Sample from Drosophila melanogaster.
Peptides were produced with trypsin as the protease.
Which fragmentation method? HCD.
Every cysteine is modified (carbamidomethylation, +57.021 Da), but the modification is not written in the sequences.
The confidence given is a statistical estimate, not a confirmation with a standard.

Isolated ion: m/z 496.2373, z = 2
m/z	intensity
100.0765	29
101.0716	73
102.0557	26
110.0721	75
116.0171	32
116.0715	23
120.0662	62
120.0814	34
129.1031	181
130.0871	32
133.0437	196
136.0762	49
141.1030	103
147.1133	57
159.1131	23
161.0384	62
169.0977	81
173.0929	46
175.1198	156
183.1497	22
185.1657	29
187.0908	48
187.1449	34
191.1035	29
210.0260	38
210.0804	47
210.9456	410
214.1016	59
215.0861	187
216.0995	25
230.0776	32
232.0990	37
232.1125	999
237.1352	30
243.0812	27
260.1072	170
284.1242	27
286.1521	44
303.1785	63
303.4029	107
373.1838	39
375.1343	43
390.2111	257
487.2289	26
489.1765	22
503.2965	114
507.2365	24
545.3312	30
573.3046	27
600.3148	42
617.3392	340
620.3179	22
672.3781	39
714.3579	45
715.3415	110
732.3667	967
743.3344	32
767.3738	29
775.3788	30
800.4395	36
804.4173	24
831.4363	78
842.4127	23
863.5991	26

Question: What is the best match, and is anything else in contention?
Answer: CVDNLSQR - 0.99

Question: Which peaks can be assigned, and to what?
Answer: 232.1125 a2; 732.3667 y6; 617.3392 y5; 390.2111 y3; 133.0437 a1; 260.1072 b2; 175.1198 y1; 503.2965 y4; 715.3415 y6-NH3; 831.4363 y7; 101.0716 Q immonium; 303.1785 y2; 714.3579 y6-H2O; 286.1521 y2-NH3; 375.1343 b3; 600.3148 y5-NH3; 373.1838 y3-NH3; 230.0776 internal DN; 487.2289 prec-H2O++; 216.0995 internal SQ; 489.1765 b4

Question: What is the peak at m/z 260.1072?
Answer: For m/z 260.1072, the assignment is b2: the first 2 residues (CV), charge 1+.

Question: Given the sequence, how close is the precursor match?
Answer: The error is +4.8 ppm relative to the theoretical m/z of 496.2349.